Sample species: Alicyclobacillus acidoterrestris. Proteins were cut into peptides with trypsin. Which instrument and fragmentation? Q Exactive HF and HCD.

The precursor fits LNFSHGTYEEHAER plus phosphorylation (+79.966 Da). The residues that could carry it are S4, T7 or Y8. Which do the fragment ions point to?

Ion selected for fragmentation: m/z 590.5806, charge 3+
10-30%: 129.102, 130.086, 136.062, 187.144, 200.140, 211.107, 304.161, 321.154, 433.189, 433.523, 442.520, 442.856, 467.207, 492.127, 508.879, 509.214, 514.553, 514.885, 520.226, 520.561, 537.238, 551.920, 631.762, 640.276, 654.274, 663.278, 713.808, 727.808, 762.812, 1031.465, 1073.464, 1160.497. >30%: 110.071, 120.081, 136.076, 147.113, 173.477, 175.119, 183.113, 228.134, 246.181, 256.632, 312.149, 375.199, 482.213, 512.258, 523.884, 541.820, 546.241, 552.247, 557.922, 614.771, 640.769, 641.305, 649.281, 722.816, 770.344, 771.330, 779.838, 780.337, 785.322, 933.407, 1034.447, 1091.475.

The modification is assigned to S4: LNFS[Phospho]HGTYEEHAER. y9(2+) at 546.241, y10(2+) at 614.771 and y9 at 1091.475 can be explained by S4 but not by T7. y9(2+) at 546.241, y10(2+) at 614.771 and y9 at 1091.475 will fit S4 but will not fit Y8.

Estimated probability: 99%
Matched peaks: 175.12 [y1], 304.16 [y2], 512.26 [y4], 256.63 [y4(2+)], 641.31 [y5], 321.15 [y5(2+)], 770.34 [y6], 933.41 [y7], 467.21 [y7(2+)], 1034.45 [y8], 1091.48 [y9], 546.24 [y9(2+)], 614.77 [y10(2+)], 228.13 [b2], 375.20 [b3], 312.15 [y5-H2O(2+)], 509.21 [y8-NH3(2+)], 1073.46 [y9-H2O], 537.24 [y9-H2O(2+)], 722.82 [y12-H3PO4(2+)], 779.84 [y13-H3PO4(2+)], 211.11 [b2-NH3], 1031.47 [b9-H3PO4], 1160.50 [b10-H3PO4], 649.28 [b11-H3PO4(2+)], 200.14 [a2], 557.92 [prec-H3PO4(3+)], 110.07 [imm H], 120.08 [imm F], 136.08 [imm Y], 780.34 [y13-H3PO4(2+)+i]